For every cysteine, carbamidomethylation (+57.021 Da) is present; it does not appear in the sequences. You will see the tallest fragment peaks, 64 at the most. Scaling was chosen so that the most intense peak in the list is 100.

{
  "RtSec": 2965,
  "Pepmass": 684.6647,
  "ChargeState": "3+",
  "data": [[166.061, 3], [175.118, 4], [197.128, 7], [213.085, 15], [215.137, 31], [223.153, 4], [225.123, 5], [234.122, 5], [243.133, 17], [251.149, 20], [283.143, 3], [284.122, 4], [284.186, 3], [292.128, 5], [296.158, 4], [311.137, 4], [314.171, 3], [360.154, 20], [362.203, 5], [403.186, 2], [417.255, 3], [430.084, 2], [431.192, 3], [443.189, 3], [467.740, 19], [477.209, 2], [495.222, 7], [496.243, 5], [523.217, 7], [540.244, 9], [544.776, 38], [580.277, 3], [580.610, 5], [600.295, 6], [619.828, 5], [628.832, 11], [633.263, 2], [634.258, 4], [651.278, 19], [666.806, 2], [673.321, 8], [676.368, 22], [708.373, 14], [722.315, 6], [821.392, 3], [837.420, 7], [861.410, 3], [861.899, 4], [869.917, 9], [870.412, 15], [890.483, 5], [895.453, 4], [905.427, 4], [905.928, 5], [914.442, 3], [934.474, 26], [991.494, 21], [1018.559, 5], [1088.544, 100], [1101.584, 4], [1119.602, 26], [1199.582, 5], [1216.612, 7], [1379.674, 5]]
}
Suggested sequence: ELAPDFYQPGPEYQK[+114.0429]R
Posterior probability: 99%
Matched intensity: 72%
Bonds covered: 12 of 15
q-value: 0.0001
Neutral mass: 2050.972 Da
Ions assigned: 175.118 (y1), 213.085 (internal PD), 215.137 (a2), 225.123 (b2-18), 243.133 (b2), 283.143 (internal FY-28), 284.122 (internal APD), 292.128 (internal YQ), 296.158 (b3-18), 311.137 (internal FY), 314.171 (b3), 360.154 (internal PDF), 417.255 (y2), 431.192 (internal APDF), 467.740 (y6^2+), 496.243 (y7^2+), 523.217 (internal PDFY), 544.776 (y8^2+), 580.277 (y13^3+), 580.610 (y13^3+ isotope), 600.295 (y9-17^2+), 651.278 (internal PDFYQ), 673.321 (b6), 708.373 (y4), 821.392 (y12^2+), 837.420 (y5), 861.410 (y13-17^2+), 869.917 (y13^2+), 870.412 (y13^2+ isotope), 905.427 (y14^2+), 905.928 (y14^2+ isotope), 934.474 (y6), 991.494 (y7), 1088.544 (y8), 1199.582 (y9-17), 1216.612 (y9), 1379.674 (y10)

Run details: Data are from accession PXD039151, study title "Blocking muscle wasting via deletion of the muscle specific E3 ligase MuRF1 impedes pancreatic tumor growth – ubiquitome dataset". In terms of species, the sample is from Mus musculus. Sample conditions: material: tibialis anterior muscle (pooled); extract: diGly (K-ε-GG) ubiquitin remnant peptide enrichment. The peptides result from digestion with trypsin. Spectra were recorded on Orbitrap Fusion Lumos using HCD fragmentation.